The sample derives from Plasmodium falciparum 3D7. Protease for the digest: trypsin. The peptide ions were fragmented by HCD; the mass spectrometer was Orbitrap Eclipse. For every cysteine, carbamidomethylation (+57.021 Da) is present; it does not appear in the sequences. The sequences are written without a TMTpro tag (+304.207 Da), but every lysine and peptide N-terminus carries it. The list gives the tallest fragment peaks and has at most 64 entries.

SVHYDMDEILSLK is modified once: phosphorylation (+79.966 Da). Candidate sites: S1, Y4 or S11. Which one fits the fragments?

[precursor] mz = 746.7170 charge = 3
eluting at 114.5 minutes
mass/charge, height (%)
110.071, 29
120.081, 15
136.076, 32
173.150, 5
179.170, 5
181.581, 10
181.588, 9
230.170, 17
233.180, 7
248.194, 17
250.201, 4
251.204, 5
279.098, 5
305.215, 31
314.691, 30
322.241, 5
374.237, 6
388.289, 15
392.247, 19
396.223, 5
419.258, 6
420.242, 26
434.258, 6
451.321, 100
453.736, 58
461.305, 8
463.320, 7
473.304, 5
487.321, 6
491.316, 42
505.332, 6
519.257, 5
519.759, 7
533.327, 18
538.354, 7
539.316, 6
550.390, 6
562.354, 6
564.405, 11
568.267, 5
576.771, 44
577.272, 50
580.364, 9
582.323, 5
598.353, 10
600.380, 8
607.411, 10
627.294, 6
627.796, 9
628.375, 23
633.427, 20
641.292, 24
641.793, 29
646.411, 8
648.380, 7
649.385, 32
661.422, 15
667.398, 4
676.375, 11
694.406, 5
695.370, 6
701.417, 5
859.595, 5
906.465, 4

Localization to S11 is in line with b5++ at 453.736, b7++ at 576.771 and b8++ at 641.292; localization to Y4 is not. Localization to S11 is in line with b5++ at 453.736, b2 at 491.316 and b7++ at 576.771; localization to S1 is not. The site is S11, that is, SVHYDMDEILS[Phospho]LK.

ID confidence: 99%
Labelled peaks: 110.071 [Imm-H], 136.076 [Imm-Y], 279.098 [int YD], 305.215 [whole tag], 314.691 [b3++], 392.247 [b1], 396.223 [b4++], 451.321 [y1], 453.736 [b5++], 463.320 [a2], 473.304 [b2-H2O], 491.316 [b2], 519.257 [b6++], 519.759 [b6++ iso1], 564.405 [y2], 576.771 [b7++], 577.272 [b7++ iso1], 600.380 [a3], 628.375 [b3], 633.427 [y3-H3PO4], 641.292 [b8++], 641.793 [b8++ iso1], 859.595 [y5-H3PO4], 906.465 [b5]